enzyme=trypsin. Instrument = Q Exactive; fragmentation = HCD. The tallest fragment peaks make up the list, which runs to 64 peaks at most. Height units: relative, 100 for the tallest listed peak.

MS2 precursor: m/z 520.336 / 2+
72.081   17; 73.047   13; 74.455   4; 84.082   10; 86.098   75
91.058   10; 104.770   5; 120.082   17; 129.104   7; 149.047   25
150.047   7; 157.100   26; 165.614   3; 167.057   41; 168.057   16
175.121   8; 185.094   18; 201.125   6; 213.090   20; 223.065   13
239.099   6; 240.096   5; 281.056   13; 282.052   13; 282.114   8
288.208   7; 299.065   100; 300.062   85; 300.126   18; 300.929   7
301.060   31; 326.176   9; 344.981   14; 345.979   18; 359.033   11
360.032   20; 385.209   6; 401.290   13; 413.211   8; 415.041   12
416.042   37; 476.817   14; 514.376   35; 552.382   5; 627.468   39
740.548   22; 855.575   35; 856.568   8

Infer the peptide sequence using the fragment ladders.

The 2+ precursor at m/z 520.336 corresponds to a neutral mass of 1038.657 Da.

Series: y; read from: C-terminus; start: water plus a proton (19.018):
y1 175.121: +156.103 = R
y2 288.208: +113.087 = L/I
y3 401.290: +113.082 = L/I
y4 514.376: +113.086 = L/I
y5 627.468: +113.092 = L/I
y6 740.548: +113.080 = L/I
y7 855.575: +115.027 = D
How far from the last y ion to MH+? 184.09 = maybe P + S; order not shown

b series | from N-terminus | start H+ (1.007):
b2 185.094: +184.087 = maybe P + S; order not shown
b3 300.126: +115.032 = D
b4 413.211: +113.085 = L/I

The steps fix <gap 184.087>DLLLLLR, where a mass stands for residues that they leave open. Read L as L or I.

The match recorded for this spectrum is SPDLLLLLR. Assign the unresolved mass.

184.087 Da is SP, whose residues add up to 184.085.
Peptide mass: 1038.644 Da (calculated).

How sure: confident
Peak identities:
175.121  y1
288.208  y2
401.290  y3
514.376  y4
627.468  y5
740.548  y6
855.575  y7
476.817  y8^2+
185.094  b2
300.126  b3
413.211  b4
282.114  b3-H2O
157.100  a2
385.209  a4
326.176  int PDL
86.098  immonium L/I